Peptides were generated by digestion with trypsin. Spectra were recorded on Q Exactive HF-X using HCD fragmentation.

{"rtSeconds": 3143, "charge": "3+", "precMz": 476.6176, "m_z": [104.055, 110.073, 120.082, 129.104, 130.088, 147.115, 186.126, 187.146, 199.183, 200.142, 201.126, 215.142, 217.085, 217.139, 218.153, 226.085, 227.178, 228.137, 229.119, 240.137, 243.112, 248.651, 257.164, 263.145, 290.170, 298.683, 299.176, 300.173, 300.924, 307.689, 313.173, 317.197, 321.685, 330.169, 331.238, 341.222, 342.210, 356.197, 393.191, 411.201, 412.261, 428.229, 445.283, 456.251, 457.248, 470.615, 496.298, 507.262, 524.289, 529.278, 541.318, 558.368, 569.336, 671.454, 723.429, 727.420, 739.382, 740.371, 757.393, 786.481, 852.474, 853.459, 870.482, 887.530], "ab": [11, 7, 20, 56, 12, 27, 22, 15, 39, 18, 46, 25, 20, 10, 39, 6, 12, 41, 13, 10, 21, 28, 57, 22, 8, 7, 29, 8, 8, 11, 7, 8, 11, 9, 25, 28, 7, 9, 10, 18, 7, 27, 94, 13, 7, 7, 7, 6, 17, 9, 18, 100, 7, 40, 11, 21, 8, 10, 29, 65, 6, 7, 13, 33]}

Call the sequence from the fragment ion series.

The precursor ion at m/z 476.6176 carries charge 3+, so its neutral mass is 1426.831 Da.

y ions in order from the C-terminus, measured from water plus a proton (19.018):
y1 147.115: +128.097 = K
y2 218.153: +71.038 = A
y3 331.238: +113.085 = L/I
y4 445.283: +114.045 = N
y5 558.368: +113.085 = L/I
y6 671.454: +113.086 = L/I
y7 786.481: +115.027 = D
y8 887.530: +101.049 = T
Interval from the last y ion to the full peptide (MH+): 540.31 = residues left unassigned

b ladder (N-terminus first), start = proton (1.007):
b2 186.126: +185.119 = a mass that would fit G + K
b3 300.173: +114.047 = N
b4 428.229: +128.056 = Q
b5 541.318: +113.089 = L/I
b7 757.393: +216.075 = a mass that would fit C + L/I, or D + T, or E + S
b8 870.482: +113.089 = L/I

Reading, N- to C-terminus: {185.119}NQLTDLLNLAK (unresolved stretches are given as masses). I and L are not distinguished.

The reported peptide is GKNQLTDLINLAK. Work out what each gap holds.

185.119: GK, 185.116 by calculation
Its calculated mass is 1426.814 Da, and the precursor gives 1426.831.

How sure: 99%
Interpreted peaks:
129.10  y1-H2O
130.09  y1-NH3
147.12  y1
186.13  b2
187.15  int LT-CO
199.18  int LI-CO
200.14  y2-H2O
201.13  y2-NH3
215.14  int LT
217.09  int TD
218.15  y2
227.18  int LI
228.14  int IN
229.12  int DL
243.11  int NQ
299.18  int NLA
300.17  b3
313.17  b6-NH3++
321.69  b6++
330.17  int LTD
331.24  y3
341.22  int LIN
356.20  int NQL
411.20  b4-NH3
412.26  int INLA
428.23  b4
445.28  y4
456.25  int DLIN
457.25  int NQLT
470.62  precursor-H2O+++
524.29  b5-NH3
541.32  b5
558.37  y5
671.45  y6
739.38  b7-H2O
740.37  b7-NH3
757.39  b7
786.48  y7
852.47  b8-H2O
853.46  b8-NH3
870.48  b8
887.53  y8